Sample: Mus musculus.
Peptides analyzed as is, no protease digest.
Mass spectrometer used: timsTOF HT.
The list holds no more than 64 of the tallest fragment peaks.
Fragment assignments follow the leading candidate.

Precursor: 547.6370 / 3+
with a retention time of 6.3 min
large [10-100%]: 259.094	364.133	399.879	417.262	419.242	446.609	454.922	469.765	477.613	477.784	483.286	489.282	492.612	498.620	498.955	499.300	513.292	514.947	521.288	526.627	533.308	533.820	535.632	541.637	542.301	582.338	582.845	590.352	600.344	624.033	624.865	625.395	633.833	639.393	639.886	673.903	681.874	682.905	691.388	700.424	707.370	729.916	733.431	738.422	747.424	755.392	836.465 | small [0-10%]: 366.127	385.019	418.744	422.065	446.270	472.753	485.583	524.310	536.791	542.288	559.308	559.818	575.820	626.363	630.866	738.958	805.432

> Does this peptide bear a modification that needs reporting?
No, none.

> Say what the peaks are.
541.637	parent-H2O+++
682.905	b12++
582.845	b10++
639.393	b11++
533.308	b9++
747.424	b13++
259.094	y2-H2O
707.370	y12++
738.422	b13-H2O++
673.903	b12-H2O++
364.133	y3
521.288	y9++
582.338	b5-H2O
600.344	b5
836.465	b7
524.310	b9-H2O++
418.744	b7++
805.432	y7
630.866	b11-NH3++

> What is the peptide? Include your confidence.
VKSREVHTKVISEE, probability 0.99

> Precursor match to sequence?
From the calculated m/z, 547.6371, an error of -0.1 ppm follows.

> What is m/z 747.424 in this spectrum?
The peak at m/z 747.424 is assigned to b13++, which represents the first 13 residues (VKSREVHTKVISE), charge 2+.